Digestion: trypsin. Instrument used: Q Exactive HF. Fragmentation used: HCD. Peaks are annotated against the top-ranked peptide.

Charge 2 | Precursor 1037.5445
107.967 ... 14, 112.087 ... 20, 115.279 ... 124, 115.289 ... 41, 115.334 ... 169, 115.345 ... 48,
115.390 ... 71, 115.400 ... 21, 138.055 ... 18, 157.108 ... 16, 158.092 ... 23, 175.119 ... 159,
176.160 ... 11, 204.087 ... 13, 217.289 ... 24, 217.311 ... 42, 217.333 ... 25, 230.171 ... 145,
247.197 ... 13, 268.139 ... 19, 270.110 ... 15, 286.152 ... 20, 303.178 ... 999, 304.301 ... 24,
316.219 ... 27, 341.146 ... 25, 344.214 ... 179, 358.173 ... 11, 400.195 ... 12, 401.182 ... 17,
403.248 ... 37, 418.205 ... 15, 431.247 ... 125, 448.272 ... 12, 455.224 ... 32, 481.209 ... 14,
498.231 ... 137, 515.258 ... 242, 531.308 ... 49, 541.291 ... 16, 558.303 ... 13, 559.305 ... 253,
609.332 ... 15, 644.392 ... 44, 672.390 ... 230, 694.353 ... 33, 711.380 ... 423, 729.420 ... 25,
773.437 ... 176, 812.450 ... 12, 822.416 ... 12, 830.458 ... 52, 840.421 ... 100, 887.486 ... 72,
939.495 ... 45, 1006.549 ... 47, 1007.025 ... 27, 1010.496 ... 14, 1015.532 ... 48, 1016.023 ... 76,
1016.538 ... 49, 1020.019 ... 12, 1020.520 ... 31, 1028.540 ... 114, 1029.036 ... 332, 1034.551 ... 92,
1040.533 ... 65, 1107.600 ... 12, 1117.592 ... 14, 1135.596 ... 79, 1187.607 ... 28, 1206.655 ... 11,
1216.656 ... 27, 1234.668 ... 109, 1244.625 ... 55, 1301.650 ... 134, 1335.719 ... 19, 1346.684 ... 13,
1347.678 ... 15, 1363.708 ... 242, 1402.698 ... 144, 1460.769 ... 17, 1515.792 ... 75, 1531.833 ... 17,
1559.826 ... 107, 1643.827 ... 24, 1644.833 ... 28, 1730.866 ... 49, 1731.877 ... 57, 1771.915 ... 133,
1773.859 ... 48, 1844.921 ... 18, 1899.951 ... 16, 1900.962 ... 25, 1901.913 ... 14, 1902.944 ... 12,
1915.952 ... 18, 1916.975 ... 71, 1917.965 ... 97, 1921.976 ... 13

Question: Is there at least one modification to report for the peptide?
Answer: Affirmative: a TMT 6/10/11-plex tag on the N-terminus.

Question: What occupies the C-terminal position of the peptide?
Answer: Arginine (R).

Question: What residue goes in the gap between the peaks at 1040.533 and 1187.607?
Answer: The separation is 147.074, consistent with phenylalanine (F) at residue mass 147.068.

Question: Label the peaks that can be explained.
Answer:
| m/z | ion |
|---|---|
| 175.119 | y1 |
| 303.178 | y3 |
| 418.205 | y4 |
| 515.258 | y5 |
| 711.380 | y7 |
| 840.421 | y8 |
| 939.495 | y9 |
| 1040.533 | y10 |
| 1187.607 | y11 |
| 1244.625 | y12 |
| 1301.650 | y13 |
| 1402.698 | y14 |
| 1515.792 | y15 |
| 1643.827 | y16 |
| 822.416 | y16++ |
| 1730.866 | y17 |
| 344.214 | b1 |
| 431.247 | b2 |
| 559.305 | b3 |
| 672.390 | b4 |
| 773.437 | b5 |
| 830.458 | b6 |
| 887.486 | b7 |
| 1034.551 | b8 |
| 1135.596 | b9 |
| 1234.668 | b10 |
| 1363.708 | b11 |
| 1460.769 | b12 |
| 1559.826 | b13 |
| 1771.915 | b15 |
| 1899.951 | b17 |
| 157.108 | y1-H2O |
| 158.092 | y1-NH3 |
| 286.152 | y3-NH3 |
| 400.195 | y4-H2O |
| 401.182 | y4-NH3 |
| 498.231 | y5-NH3 |
| 694.353 | y7-NH3 |
| 541.291 | b3-H2O |
| 812.450 | b6-H2O |
| 1016.538 | b8-H2O |
| 1117.592 | b9-H2O |
| 1216.656 | b10-H2O |
| 1346.684 | b11-NH3 |
| 316.219 | a1 |
| 403.248 | a2 |
| 531.308 | a3 |
| 644.392 | a4 |
| 1006.549 | a8 |
| 1107.600 | a9 |
| 1335.719 | a11 |
| 1531.833 | a13 |
| 1028.540 | p-H2O++ |
| 1029.036 | p-NH3++ |
| 270.110 | int(PDG) |
| 341.146 | int(PDGA) |
| 112.087 | imm R-NH3 |
| 230.171 | intact tag |
| 1347.678 | b11-NH3 iso1 |
| 1644.833 | y16 iso1 |
| 1731.877 | y17 iso1 |
| 1900.962 | b17 iso1 |

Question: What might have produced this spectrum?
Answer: [+229.1629]-NSQLTGGFTVEPVPDGAR
Estimated confidence: 0.99

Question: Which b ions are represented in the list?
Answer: b1, b2, b3, b4, b5, b6, b7, b8, b9, b10, b11, b12, b13, b15 and b17.

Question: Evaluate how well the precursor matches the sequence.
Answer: m/z calculated: 1037.5420. Resulting error: +2.4 ppm.